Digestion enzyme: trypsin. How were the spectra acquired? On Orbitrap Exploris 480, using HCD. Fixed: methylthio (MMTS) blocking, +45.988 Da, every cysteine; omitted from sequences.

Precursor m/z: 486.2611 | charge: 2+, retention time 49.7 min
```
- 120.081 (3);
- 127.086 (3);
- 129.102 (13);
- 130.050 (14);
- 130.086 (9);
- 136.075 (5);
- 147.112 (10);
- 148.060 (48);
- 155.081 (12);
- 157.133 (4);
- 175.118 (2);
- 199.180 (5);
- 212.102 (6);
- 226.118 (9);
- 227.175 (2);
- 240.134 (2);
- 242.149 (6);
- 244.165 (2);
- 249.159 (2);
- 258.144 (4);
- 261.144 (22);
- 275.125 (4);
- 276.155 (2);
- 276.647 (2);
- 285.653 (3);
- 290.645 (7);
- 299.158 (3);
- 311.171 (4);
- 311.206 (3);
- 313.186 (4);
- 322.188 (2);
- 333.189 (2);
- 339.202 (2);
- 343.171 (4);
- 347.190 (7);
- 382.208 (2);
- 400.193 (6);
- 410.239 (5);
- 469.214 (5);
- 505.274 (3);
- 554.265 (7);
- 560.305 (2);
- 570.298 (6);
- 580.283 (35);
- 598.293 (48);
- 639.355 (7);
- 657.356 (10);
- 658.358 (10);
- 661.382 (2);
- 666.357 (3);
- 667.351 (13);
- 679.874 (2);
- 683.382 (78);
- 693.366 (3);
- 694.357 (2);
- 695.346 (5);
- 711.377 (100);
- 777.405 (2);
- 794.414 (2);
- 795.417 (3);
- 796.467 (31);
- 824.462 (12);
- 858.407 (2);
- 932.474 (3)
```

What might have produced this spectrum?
{"RGEGPTLIE": 0.99}

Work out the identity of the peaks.
127.086 -> GP-CO internal | 130.050 -> y1-H2O | 148.060 -> y1 | 155.081 -> GP internal | 199.180 -> LI-CO internal | 227.175 -> LI internal | 261.144 -> y2 | 290.645 -> b6-H2O^2 | 343.171 -> b3 | 347.190 -> b7-H2O^2 | 400.193 -> b4 | 570.298 -> a6 | 580.283 -> b6-H2O | 598.293 -> b6 | 683.382 -> a7 | 693.366 -> b7-H2O | 711.377 -> b7 | 796.467 -> a8 | 824.462 -> b8

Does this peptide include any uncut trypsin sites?
Cleavage was missed after R1, for a total of 1.

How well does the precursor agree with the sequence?
The m/z should be 486.2615 in theory, so the error is -0.7 ppm.

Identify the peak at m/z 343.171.
Assignment for m/z 343.171: b3, i.e. the first 3 residues (RGE), charge 1+.